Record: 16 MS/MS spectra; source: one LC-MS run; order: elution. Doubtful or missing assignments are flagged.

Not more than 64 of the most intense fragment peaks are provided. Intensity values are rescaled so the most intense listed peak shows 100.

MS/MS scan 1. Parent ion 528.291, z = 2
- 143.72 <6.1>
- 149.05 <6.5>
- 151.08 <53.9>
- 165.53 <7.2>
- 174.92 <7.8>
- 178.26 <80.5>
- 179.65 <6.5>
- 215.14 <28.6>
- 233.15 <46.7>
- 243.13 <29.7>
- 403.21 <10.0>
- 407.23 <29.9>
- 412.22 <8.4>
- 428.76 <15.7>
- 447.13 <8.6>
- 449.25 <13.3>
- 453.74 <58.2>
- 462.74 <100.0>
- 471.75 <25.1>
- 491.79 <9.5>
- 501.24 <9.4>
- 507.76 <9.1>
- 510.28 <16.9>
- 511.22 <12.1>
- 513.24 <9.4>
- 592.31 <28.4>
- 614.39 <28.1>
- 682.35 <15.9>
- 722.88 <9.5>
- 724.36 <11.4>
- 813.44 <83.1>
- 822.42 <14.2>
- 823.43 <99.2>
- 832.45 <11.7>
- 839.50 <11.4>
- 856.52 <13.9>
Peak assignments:
  233.15 y2
  813.44 y7
  407.23 y7++
  471.75 y8++
  243.13 b2
  724.36 b6
  823.43 b7
  412.22 b7++
  462.74 b8++
  403.21 b7-H2O++
  453.74 b8-H2O++
  215.14 a2
Call: IESKHEVTI
Confidence: strong, 90%
Modified residues: none; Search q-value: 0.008

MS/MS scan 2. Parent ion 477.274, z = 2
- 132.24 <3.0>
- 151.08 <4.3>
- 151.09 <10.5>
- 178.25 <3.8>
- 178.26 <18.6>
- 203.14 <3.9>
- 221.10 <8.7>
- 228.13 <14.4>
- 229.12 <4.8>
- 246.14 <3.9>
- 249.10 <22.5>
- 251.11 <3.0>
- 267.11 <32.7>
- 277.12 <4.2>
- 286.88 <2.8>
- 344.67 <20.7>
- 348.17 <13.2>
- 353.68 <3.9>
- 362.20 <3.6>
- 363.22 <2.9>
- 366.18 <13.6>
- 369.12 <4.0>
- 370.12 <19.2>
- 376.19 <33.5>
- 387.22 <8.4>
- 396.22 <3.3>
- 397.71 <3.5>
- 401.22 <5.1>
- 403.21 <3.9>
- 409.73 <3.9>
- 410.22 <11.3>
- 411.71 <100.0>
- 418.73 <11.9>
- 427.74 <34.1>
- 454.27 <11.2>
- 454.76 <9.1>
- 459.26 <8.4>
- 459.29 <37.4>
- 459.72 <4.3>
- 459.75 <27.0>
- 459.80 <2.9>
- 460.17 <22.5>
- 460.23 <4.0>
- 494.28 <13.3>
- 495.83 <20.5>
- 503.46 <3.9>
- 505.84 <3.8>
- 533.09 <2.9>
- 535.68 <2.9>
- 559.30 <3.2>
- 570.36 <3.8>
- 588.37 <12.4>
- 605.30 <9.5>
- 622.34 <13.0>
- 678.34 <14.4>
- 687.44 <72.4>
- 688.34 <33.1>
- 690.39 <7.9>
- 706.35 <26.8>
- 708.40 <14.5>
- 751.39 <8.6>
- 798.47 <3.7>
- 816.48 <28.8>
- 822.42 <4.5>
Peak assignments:
  246.14 y2
  588.37 y5
  687.44 y6
  816.48 y7
  267.11 b2
  366.18 b3
  708.40 b6
  418.73 b7++
  228.13 y2-H2O
  229.12 y2-NH3
  570.36 y5-H2O
  798.47 y7-H2O
  249.10 b2-H2O
  348.17 b3-H2O
  690.39 b6-H2O
  409.73 b7-H2O++
  410.22 b7-NH3++
Call: HEVKTLQV
Confidence: very strong, 98%
Modified residues: none; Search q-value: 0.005

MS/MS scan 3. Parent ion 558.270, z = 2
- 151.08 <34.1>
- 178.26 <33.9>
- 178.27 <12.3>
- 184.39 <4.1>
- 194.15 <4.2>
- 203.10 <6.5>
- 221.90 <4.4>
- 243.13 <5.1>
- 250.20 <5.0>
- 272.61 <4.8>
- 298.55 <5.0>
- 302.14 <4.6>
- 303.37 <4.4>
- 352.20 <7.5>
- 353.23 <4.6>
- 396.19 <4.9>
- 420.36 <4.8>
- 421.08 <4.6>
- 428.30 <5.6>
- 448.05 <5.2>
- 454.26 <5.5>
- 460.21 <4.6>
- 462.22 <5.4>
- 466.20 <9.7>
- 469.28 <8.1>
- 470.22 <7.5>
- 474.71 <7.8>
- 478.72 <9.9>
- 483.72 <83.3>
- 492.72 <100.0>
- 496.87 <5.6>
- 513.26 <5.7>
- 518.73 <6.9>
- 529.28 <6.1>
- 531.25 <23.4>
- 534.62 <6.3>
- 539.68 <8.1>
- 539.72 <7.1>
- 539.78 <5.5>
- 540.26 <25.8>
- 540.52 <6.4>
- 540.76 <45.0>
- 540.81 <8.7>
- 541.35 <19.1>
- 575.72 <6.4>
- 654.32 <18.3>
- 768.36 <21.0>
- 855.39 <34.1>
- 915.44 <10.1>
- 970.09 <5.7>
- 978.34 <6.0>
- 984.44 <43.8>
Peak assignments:
  462.22 y4
  352.20 b3
  654.32 b6
  768.36 b7
  855.39 b8
  984.44 b9
  492.72 b9++
  243.13 y2-H2O
  483.72 b9-H2O++
Call: THISSQNSEL
Confidence: strong, 85%
Modified residues: none; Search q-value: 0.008

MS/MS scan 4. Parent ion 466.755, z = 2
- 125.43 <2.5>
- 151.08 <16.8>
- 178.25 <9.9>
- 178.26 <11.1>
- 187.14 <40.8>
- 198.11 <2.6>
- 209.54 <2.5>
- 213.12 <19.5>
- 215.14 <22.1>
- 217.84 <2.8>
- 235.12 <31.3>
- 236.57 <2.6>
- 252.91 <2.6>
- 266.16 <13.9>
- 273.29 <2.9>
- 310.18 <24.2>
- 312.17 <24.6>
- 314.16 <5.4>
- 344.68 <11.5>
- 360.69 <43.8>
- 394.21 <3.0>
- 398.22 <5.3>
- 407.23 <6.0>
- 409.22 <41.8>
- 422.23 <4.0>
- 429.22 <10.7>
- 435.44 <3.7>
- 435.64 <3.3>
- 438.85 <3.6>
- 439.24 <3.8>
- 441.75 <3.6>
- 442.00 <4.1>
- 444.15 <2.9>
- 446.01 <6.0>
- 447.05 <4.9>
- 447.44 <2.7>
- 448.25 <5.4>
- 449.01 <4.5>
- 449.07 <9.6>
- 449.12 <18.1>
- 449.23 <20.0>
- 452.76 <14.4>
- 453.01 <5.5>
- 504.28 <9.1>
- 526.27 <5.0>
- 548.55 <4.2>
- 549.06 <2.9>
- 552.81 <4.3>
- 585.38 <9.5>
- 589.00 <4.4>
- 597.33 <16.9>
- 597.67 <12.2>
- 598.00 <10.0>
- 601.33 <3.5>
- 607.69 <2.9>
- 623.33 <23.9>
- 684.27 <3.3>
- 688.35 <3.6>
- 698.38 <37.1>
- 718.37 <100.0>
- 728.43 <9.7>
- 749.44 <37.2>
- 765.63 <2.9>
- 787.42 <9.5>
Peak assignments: no assignments
Call: not identified

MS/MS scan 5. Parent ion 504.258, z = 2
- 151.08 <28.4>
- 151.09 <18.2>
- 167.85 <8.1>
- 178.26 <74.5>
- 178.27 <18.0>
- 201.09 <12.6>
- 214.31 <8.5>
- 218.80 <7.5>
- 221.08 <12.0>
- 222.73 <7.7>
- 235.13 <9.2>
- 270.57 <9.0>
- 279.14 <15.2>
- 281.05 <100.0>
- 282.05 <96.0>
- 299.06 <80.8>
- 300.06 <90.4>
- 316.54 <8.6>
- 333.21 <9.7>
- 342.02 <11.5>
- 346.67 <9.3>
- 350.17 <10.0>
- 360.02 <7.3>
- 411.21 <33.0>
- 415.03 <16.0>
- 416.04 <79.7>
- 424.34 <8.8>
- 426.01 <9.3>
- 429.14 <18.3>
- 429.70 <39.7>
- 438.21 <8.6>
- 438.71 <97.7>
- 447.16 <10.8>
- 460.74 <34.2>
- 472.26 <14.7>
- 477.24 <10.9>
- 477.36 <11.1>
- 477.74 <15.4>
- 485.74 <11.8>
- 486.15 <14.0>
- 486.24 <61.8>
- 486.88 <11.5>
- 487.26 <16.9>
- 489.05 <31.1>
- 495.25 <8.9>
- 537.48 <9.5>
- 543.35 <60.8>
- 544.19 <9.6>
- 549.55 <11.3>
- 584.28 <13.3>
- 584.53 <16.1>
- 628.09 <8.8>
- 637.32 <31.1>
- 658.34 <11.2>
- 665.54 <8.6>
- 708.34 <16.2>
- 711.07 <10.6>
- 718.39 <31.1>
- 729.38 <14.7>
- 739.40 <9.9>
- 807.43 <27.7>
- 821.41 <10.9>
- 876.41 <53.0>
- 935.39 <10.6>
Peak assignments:
  279.14 y2
  350.17 y3
  807.43 y7
  201.09 b2
  658.34 b6
  729.38 b7
  876.41 b8
  438.71 b8++
  429.70 b8-H2O++
  472.26 precursor-CH4SO++
  495.25 precursor-H2O++
Call: AEVKETAM(+15.99)I
Confidence: weak, 60%

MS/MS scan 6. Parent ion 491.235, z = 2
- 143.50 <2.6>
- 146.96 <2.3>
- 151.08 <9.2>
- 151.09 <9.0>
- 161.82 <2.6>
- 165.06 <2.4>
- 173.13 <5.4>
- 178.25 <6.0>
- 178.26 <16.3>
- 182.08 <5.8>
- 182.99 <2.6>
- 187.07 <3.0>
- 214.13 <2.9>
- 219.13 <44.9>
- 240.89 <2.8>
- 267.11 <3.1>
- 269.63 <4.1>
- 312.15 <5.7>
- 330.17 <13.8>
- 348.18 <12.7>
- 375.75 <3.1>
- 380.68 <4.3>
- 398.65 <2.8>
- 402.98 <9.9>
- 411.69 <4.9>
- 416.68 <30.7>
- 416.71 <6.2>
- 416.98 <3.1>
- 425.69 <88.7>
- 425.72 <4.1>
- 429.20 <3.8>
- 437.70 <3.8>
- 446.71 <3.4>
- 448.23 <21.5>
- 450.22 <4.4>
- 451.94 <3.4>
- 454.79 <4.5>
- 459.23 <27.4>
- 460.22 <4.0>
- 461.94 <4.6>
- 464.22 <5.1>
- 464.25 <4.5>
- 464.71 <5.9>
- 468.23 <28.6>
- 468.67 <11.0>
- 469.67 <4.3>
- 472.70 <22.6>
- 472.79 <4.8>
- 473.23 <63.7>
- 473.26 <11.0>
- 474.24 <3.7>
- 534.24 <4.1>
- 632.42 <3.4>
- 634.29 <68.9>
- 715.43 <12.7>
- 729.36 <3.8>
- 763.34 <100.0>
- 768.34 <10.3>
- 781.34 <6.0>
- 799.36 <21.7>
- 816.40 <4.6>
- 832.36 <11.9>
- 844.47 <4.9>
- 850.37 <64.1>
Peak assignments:
  219.13 y2
  348.18 y3
  534.24 y5
  768.34 y7
  214.13 b2
  448.23 b4
  634.29 b6
  763.34 b7
  850.37 b8
  425.69 b8++
  330.17 y3-H2O
  832.36 b8-H2O
  416.68 b8-H2O++
  187.07 internal GE
Call: GRYAGEESL
Confidence: strong, 85%
Modified residues: none; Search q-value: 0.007

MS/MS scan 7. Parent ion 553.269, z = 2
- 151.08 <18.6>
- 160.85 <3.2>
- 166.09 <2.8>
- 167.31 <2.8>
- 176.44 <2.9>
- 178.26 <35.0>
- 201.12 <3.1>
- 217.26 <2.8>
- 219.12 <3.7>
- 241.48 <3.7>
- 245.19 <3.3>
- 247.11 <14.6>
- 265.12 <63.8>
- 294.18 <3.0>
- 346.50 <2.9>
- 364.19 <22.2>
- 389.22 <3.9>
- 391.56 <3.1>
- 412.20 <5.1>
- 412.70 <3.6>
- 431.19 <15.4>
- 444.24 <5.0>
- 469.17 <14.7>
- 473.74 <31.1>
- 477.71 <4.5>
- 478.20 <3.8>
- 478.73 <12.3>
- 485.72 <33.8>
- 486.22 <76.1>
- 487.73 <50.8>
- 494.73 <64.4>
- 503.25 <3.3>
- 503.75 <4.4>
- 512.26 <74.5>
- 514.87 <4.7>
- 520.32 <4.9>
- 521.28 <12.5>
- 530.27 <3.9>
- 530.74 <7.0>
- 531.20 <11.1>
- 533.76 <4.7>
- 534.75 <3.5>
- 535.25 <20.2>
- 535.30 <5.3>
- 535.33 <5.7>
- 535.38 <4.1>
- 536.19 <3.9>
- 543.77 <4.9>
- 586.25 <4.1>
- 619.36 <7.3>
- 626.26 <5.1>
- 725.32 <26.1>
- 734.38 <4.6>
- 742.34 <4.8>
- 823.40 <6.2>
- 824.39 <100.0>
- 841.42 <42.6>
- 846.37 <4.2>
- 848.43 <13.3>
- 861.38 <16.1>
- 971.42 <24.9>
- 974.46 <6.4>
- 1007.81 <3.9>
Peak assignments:
  265.12 y2
  364.19 y3
  619.36 y5
  734.38 y6
  848.43 y7
  742.34 b6
  841.42 b7
  494.73 b8++
  201.12 y2-CH4SO
  247.11 y2-H2O
  469.17 b4-H2O
  626.26 b5-NH3
  725.32 b6-NH3
  823.40 b7-H2O
  824.39 b7-NH3
  412.20 b7-H2O++
  412.70 b7-NH3++
  971.42 b8-NH3
  485.72 b8-H2O++
  486.22 b8-NH3++
Call: QENDRVVM(+15.99)V
Confidence: strong, 95%
Modified residues: oxidation on M8; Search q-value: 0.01

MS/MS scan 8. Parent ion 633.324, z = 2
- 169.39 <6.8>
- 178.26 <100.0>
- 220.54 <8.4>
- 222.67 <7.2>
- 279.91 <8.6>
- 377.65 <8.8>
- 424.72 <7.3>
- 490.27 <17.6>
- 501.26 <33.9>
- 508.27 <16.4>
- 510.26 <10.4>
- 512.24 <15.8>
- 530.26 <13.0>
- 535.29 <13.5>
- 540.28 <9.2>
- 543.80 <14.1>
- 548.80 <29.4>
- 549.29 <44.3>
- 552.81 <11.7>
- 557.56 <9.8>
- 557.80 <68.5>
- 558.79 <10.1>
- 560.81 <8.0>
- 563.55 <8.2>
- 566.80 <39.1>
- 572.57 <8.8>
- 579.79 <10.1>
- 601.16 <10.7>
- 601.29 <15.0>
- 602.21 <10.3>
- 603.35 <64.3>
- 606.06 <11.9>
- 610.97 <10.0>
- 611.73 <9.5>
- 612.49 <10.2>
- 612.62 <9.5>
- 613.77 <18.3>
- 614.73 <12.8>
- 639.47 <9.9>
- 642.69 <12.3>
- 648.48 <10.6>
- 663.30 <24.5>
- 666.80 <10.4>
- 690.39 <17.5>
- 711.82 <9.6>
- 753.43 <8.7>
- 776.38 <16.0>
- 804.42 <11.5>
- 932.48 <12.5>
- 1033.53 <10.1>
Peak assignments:
  663.30 y6
  776.38 y7
  490.27 b4
  603.35 b5
  690.39 b6
  804.42 b7
  932.48 b8
  1033.53 b9
  566.80 b10++
  508.27 b9-H2O++
  557.80 b10-H2O++
Call: M(+15.99)KTILSNQTVD
Confidence: strong, 95%
Modified residues: oxidation on M1; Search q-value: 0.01

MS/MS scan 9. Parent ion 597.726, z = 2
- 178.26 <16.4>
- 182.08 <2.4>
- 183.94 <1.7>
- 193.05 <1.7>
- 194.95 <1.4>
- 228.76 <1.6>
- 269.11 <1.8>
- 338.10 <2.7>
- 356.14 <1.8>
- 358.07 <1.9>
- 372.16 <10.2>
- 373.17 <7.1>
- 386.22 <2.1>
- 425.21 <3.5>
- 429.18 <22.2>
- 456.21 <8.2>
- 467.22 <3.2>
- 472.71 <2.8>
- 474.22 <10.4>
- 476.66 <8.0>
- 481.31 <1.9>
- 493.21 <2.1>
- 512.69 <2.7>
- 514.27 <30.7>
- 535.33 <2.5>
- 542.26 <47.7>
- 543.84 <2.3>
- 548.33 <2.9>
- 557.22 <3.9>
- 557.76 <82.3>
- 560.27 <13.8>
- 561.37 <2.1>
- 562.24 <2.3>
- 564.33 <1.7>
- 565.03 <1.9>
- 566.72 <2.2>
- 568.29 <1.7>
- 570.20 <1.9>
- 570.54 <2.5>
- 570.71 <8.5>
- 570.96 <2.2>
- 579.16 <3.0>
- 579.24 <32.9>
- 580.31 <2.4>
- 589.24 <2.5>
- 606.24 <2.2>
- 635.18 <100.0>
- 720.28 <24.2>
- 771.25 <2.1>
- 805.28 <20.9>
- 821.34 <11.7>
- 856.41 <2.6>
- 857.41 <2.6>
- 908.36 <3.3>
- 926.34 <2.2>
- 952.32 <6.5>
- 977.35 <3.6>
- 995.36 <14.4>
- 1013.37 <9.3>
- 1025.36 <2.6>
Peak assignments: no assignments
Call: no peptide assigned

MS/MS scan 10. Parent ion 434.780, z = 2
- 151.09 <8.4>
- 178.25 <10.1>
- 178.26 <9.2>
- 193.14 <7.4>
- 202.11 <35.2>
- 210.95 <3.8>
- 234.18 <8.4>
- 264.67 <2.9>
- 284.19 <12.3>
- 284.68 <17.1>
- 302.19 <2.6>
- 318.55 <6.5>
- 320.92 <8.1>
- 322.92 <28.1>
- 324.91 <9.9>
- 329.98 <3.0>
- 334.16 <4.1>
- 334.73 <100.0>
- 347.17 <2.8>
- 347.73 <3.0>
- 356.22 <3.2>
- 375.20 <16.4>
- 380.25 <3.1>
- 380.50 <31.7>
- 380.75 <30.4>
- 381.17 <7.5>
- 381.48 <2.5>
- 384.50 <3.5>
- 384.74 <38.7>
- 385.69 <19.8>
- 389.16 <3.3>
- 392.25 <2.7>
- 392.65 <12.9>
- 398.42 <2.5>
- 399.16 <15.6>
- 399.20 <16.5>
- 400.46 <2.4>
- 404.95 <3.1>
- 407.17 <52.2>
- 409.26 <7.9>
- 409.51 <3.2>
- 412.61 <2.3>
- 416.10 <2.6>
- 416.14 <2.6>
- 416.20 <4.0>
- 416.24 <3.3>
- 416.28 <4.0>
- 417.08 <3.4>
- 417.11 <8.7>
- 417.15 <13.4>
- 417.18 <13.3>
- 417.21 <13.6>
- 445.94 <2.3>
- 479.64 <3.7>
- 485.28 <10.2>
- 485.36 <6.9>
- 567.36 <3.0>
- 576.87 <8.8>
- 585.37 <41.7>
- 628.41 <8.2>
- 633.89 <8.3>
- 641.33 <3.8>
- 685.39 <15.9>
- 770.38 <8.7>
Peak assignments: no assignments
Call: no confident match

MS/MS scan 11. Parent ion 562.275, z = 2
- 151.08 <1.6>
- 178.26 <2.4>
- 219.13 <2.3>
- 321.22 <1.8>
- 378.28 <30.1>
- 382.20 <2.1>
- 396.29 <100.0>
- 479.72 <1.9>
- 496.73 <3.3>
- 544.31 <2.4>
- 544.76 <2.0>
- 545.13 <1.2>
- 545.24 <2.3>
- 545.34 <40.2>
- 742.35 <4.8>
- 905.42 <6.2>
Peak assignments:
  219.13 y2
  382.20 y3
  742.35 b6
  905.42 b7
  496.73 b8++
Call: YHDINVYSL
Confidence: strong, 85%
Modified residues: none; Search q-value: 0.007

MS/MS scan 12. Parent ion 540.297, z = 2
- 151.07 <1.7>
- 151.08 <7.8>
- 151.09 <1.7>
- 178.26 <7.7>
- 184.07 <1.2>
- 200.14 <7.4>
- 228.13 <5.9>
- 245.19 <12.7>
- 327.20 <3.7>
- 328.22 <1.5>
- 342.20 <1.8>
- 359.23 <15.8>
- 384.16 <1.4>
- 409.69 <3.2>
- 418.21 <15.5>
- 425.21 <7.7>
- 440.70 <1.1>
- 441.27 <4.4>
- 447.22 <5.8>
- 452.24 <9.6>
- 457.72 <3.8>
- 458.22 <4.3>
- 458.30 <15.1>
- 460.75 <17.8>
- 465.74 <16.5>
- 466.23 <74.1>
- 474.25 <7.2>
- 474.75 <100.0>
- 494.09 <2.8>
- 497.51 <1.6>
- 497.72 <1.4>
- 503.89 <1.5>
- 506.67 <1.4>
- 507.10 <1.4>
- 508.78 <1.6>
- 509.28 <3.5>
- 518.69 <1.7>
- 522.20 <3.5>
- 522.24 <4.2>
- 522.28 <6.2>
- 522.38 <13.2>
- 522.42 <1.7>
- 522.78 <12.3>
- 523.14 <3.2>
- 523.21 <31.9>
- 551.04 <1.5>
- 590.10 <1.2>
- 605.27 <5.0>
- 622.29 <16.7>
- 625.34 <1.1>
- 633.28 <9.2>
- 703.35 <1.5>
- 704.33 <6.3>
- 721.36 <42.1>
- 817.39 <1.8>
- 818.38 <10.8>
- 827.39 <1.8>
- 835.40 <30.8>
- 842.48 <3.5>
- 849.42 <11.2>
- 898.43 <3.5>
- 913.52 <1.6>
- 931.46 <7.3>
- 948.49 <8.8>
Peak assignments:
  245.19 y2
  359.23 y3
  458.30 y4
  622.29 b5
  721.36 b6
  835.40 b7
  418.21 b7++
  948.49 b8
  474.75 b8++
  342.20 y3-NH3
  441.27 y4-NH3
  605.27 b5-NH3
  703.35 b6-H2O
  704.33 b6-NH3
  817.39 b7-H2O
  818.38 b7-NH3
  409.69 b7-NH3++
  931.46 b8-NH3
  465.74 b8-H2O++
  466.23 b8-NH3++
  200.14 internal NI-CO
  228.13 internal NI
  327.20 internal NIV
Call: QHENIVNLL
Confidence: strong, 90%
Modified residues: none; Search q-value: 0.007

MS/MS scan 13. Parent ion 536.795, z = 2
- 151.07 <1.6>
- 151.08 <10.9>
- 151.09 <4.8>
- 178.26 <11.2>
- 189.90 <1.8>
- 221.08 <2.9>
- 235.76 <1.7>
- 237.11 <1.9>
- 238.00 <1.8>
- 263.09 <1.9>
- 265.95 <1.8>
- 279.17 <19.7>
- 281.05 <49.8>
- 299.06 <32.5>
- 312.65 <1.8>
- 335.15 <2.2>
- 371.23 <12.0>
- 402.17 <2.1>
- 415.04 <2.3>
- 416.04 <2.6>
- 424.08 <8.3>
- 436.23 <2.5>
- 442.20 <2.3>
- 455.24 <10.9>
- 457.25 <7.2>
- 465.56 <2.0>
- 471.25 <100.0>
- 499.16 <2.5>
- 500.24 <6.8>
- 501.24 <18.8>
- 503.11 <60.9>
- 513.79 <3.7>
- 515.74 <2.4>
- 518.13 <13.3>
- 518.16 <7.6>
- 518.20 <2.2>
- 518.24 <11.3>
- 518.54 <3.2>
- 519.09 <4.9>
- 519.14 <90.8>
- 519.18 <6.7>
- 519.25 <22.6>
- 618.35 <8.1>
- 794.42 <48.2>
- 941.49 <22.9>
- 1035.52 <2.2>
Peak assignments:
  279.17 y2
  618.35 y5
  455.24 b4
  794.42 b7
  941.49 b8
  471.25 b8++
Call: VHAFPELFL
Confidence: weak, 55%

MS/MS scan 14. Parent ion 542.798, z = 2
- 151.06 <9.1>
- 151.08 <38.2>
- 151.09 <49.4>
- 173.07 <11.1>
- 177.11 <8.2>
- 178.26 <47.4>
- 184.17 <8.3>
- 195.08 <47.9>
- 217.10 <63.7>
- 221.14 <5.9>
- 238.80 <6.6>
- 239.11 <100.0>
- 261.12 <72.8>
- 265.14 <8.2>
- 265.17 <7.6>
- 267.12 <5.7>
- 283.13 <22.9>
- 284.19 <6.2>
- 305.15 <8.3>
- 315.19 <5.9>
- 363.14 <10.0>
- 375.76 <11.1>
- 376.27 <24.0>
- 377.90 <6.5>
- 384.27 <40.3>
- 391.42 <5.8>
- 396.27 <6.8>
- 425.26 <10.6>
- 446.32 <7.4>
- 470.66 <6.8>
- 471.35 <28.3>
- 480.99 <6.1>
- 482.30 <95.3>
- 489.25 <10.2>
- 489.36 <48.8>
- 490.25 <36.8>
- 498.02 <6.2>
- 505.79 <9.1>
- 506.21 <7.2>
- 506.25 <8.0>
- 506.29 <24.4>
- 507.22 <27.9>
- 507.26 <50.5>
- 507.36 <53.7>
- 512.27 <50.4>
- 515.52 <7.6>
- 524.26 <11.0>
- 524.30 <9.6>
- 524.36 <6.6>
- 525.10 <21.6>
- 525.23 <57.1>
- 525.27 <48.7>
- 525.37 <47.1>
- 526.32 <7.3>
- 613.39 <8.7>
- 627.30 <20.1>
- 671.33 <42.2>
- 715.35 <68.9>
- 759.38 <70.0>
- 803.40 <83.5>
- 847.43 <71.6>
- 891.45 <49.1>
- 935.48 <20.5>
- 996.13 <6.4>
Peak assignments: no assignments
Call: no reliable match

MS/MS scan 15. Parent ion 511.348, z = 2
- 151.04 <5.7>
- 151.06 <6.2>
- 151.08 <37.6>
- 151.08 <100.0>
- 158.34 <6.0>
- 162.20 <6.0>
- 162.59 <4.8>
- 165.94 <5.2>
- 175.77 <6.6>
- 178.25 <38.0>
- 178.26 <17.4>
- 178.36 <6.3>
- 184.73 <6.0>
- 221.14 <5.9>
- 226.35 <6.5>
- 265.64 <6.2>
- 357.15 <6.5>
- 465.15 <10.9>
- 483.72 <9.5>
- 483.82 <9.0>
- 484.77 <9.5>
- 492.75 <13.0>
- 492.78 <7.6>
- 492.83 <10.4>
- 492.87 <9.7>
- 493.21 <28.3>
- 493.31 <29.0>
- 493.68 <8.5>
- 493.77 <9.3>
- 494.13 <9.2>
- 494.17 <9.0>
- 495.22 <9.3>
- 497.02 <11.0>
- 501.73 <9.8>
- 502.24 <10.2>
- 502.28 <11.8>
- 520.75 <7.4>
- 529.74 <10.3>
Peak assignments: no assignments
Call: unassigned

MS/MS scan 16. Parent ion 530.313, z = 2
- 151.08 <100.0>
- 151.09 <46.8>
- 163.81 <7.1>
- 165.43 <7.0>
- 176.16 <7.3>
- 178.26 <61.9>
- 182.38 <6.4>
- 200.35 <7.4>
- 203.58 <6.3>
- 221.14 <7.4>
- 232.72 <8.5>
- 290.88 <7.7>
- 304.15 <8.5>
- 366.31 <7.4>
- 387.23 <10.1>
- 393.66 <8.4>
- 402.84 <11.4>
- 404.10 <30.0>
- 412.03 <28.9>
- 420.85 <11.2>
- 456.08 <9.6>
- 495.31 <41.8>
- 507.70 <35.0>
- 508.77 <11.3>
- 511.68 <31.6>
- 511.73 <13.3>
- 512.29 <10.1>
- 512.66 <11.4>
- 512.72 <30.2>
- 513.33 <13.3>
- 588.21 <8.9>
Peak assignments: no assignments
Call: not identified

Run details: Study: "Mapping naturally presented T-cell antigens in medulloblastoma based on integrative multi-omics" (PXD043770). Organism: Homo sapiens. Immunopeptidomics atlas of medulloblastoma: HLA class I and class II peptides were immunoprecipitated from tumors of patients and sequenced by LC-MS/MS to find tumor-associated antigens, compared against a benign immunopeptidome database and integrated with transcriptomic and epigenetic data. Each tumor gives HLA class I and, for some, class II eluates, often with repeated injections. Sample details: material: brain tumor tissue; clinical group: medulloblastoma; extract: HLA class I immunoprecipitation (W6/32). These peptides were analyzed without prior protease digestion. Run on Orbitrap Fusion Lumos, fragmented with CID.